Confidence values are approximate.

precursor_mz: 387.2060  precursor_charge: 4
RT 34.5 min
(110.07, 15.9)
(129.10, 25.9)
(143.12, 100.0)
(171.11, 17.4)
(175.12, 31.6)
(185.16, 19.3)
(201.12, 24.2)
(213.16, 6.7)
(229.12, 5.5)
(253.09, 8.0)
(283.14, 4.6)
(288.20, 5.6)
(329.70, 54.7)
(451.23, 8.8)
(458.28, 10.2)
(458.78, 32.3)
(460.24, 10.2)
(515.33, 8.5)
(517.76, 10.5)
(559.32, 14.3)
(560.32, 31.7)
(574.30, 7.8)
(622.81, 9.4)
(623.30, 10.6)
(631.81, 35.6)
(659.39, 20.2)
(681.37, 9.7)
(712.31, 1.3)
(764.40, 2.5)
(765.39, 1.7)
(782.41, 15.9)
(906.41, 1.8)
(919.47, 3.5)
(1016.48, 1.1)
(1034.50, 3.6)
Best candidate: LGIDIDHTQSYRK
Confidence: 99%
Formula: C67H108N20O22
Precursor error: +0.1 ppm
Matched intensity: 57%
Backbone bonds with an ion: 7 of 12
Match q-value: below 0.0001
Source protein: Msx2-interacting protein (Spen, Q62504)
Protein positions: 1174-1186
Organism: Mus musculus
Order taken from the database: L1-G2, Q9-K13
Matched peaks: H immonium at 110.07, y1-18 at 129.10, a2 at 143.12, b2 at 171.11, internal-ID-28 at 201.12, internal-ID at 229.12, internal-DH at 253.09, y7-18^2 at 451.23, y7^2 at 460.24, y8^2 at 517.76, y9^2 at 574.30, y10-18^2 at 622.81, y10-17^2 at 623.30, y10^2 at 631.81, y5 at 681.37, b7 at 764.40, y6-17 at 765.39, y6 at 782.41, y7 at 919.47, y8-18 at 1016.48, y8 at 1034.50

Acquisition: Organism of origin: Mus musculus. The proteins were cleaved with trypsin. Mass spectrometer: Q Exactive HF-X. Fragmentation method: HCD.